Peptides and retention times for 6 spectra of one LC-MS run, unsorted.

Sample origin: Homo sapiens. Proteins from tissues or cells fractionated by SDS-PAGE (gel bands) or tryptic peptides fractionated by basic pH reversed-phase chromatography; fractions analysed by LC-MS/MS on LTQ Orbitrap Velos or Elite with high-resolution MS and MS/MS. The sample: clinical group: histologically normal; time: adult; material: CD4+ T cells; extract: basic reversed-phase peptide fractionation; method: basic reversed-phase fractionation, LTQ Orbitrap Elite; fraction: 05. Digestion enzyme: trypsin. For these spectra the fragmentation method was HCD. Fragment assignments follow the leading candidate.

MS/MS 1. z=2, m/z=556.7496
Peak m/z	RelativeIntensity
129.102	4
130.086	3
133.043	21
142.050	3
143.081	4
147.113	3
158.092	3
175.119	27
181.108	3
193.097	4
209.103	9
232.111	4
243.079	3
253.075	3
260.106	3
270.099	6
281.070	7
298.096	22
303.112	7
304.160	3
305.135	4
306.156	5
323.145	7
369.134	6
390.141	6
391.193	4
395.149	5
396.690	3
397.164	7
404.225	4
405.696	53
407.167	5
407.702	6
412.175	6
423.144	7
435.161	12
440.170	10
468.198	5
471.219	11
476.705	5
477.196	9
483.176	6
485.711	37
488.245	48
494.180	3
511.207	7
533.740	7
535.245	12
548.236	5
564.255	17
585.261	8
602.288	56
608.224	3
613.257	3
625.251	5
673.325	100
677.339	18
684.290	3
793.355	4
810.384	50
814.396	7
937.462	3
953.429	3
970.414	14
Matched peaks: 175.119 y1, 304.160 y2, 391.193 y3, 488.245 y4, 602.288 y5, 673.325 y6, 810.384 y7, 405.696 y7^2, 970.414 y8, 485.711 y8^2, 143.081 b1, 303.112 b2, 440.170 b3, 511.207 b4, 625.251 b5, 158.092 y1-NH3, 471.219 y4-NH3, 585.261 y5-NH3, 793.355 y7-NH3, 396.690 y7-H2O^2, 476.705 y8-H2O^2, 477.196 y8-NH3^2, 608.224 b5-NH3, 412.175 a3, 548.236 parent-NH3^2, 181.108 internal HA-CO, 209.103 internal HA, 270.099 internal C(cam)H-CO, 298.096 internal C(cam)H, 323.145 internal HAN, 369.134 internal C(cam)HA, 483.176 internal C(cam)HAN, 133.043 imm. C(cam)
Top hit: (carb)-VC(cam)HANPSER (99%)
Recorded at 14.6 min

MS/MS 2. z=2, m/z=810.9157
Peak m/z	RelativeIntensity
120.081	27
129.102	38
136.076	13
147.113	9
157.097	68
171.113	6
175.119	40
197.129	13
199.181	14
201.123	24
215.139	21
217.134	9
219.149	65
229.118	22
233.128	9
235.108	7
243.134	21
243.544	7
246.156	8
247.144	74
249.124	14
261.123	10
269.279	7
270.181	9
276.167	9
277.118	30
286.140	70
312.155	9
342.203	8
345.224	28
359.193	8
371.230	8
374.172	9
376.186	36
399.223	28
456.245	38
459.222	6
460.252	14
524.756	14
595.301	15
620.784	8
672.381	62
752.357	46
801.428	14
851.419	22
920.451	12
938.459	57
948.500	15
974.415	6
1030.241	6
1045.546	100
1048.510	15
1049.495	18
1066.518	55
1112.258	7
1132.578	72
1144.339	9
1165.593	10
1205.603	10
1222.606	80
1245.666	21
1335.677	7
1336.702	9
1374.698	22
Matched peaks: 175.119 y1, 246.156 y2, 345.224 y3, 460.252 y4, 752.357 y6, 851.419 y7, 938.459 y8, 1066.518 y9, 1165.593 y10, 1222.606 y11, 157.097 b1, 286.140 b2, 399.223 b3, 456.245 b4, 920.451 y8-H2O, 1048.510 y9-H2O, 1049.495 y9-NH3, 524.756 y9-H2O^2, 129.102 a1, 371.230 a3, 171.113 internal IG, 215.139 internal EI-CO, 243.134 internal EI, 270.181 internal IGV, 136.076 imm. Y
Top hit: (carb)-LEIGVQSVYEDVAR (99%)
Recorded at 72.3 min

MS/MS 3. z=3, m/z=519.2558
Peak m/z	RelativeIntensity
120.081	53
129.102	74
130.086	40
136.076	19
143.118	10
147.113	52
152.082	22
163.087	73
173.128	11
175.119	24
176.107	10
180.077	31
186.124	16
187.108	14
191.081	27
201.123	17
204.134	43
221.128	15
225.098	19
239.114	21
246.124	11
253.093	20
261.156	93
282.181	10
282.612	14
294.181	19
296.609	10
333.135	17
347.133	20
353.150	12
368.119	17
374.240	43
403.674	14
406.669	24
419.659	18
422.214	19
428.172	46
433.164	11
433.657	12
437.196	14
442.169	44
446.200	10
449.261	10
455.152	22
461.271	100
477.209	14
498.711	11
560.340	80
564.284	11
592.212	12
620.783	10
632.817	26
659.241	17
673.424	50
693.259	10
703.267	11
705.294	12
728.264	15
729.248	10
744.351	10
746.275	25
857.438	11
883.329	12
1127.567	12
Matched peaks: 147.113 y1, 204.134 y2, 261.156 y3, 374.240 y4, 461.271 y5, 560.340 y6, 673.424 y7, 449.261 y9^2, 1127.567 y11, 564.284 y11^2, 632.817 y12^2, 422.214 y12^3, 191.081 b1, 659.241 b5, 746.275 b6, 883.329 b7, 442.169 b7^2, 498.711 b8^2, 129.102 y1-H2O, 130.086 y1-NH3, 186.124 y2-H2O, 187.108 y2-NH3, 728.264 b6-H2O, 433.164 b7-H2O^2, 163.087 a1, 173.128 internal SL-CO, 201.123 internal SL, 225.098 internal SH, 239.114 internal TH, 253.093 internal HD, 368.119 internal HDD, 455.152 internal HDDS, 120.081 imm. F
Top hit: (carb)-FTHDDSHLVSLGGK (99%)
Recorded at 47.8 min

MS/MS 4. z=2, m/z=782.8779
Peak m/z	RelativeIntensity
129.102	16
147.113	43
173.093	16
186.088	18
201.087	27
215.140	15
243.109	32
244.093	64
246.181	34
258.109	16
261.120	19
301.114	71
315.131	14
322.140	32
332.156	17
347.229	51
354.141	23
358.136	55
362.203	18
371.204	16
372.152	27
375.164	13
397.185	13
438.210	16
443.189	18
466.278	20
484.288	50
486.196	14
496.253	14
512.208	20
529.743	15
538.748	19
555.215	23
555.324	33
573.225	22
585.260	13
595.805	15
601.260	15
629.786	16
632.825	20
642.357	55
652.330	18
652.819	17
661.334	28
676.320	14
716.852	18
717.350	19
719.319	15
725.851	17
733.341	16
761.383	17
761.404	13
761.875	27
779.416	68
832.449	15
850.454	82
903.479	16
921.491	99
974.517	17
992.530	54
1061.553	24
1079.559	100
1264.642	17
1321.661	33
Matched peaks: 147.113 y1, 246.181 y2, 347.229 y3, 484.288 y4, 555.324 y5, 642.357 y6, 779.416 y7, 850.454 y8, 921.491 y9, 992.530 y10, 1079.559 y11, 1264.642 y13, 632.825 y13^2, 1321.661 y14, 661.334 y14^2, 725.851 y15^2, 244.093 b2, 301.114 b3, 358.136 b4, 486.196 b5, 573.225 b6, 129.102 y1-H2O, 466.278 y4-H2O, 761.404 y7-H2O, 832.449 y8-H2O, 903.479 y9-H2O, 974.517 y10-H2O, 1061.553 y11-H2O, 595.805 y12-NH3^2, 652.330 y14-H2O^2, 652.819 y14-NH3^2, 716.852 y15-H2O^2, 717.350 y15-NH3^2, 555.215 b6-H2O, 186.088 internal GQ, 243.109 internal GGQ, 372.152 internal EGGQ, 397.185 internal SAHT
Top hit: (carb)-AEGGQSAAAHSAHTVK (99%)
Recorded at 12.3 min

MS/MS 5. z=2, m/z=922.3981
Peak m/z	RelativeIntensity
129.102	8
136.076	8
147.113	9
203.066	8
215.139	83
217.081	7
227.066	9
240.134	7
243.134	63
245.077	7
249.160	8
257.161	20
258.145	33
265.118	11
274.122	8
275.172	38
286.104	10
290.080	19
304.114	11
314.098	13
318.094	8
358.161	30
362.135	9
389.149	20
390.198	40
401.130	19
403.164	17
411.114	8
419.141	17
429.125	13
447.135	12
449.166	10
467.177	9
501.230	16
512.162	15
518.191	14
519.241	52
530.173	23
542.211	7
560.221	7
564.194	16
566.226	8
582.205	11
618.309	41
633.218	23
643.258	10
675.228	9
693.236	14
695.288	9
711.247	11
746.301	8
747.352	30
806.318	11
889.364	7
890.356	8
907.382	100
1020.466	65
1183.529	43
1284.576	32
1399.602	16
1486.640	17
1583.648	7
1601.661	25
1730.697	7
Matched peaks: 147.113 y1, 275.172 y2, 390.198 y3, 519.241 y4, 618.309 y5, 747.352 y6, 907.382 y7, 1020.466 y8, 1183.529 y9, 1284.576 y10, 1399.602 y11, 1486.640 y12, 1601.661 y13, 1730.697 y14, 243.134 b2, 358.161 b3, 560.221 b5, 129.102 y1-H2O, 257.161 y2-H2O, 258.145 y2-NH3, 501.230 y4-H2O, 889.364 y7-H2O, 890.356 y7-NH3, 1583.648 y13-H2O, 542.211 b5-H2O, 643.258 b6-H2O, 806.318 b7-H2O, 215.139 a2, 203.066 internal DS, 217.081 internal DT, 227.066 internal ED-H2O, 245.077 internal ED, 265.118 internal TY, 274.122 internal IC(cam), 286.104 internal SDT-H2O, 290.080 internal C(cam)E, 304.114 internal SDT, 318.094 internal DSD, 389.149 internal C(cam)EV, 403.164 internal IC(cam)E, 419.141 internal DSDT, 447.135 internal EDSD, 467.177 internal SDTY, 518.191 internal C(cam)EVE, 566.226 internal YIC(cam)E, 136.076 imm. Y
Top hit: IEDSDTYIC(cam)EVEDQK (99%)
Recorded at 49.2 min

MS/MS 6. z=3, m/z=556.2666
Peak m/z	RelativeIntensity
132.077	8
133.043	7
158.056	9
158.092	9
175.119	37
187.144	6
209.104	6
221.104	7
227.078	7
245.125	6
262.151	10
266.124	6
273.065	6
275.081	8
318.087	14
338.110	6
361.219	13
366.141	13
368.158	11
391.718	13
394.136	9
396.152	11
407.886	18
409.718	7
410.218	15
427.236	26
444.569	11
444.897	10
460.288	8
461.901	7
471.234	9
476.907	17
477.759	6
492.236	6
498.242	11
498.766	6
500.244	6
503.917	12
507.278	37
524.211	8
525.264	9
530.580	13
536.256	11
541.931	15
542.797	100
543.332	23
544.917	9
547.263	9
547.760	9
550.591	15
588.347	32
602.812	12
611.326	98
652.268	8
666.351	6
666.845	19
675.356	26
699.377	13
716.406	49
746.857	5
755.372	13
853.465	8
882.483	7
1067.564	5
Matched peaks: 175.119 y1, 507.278 y9^2, 542.797 y10^2, 611.326 y11^2, 407.886 y11^3, 675.356 y12^2, 755.372 y13^2, 503.917 y13^3, 158.056 b1, 318.087 b2, 158.092 y1-NH3, 882.483 y8-NH3, 498.766 y9-NH3^2, 1067.564 y10-NH3, 602.812 y11-NH3^2, 666.351 y12-H2O^2, 666.845 y12-NH3^2, 746.857 y13-NH3^2, 550.591 parent-NH3^3, 209.104 internal HA, 266.124 internal QH, 471.234 internal NAER, 133.043 imm. C(cam)
Top hit: (carb)-NC(cam)QHANAERPTVAR (99%)
Recorded at 13.4 min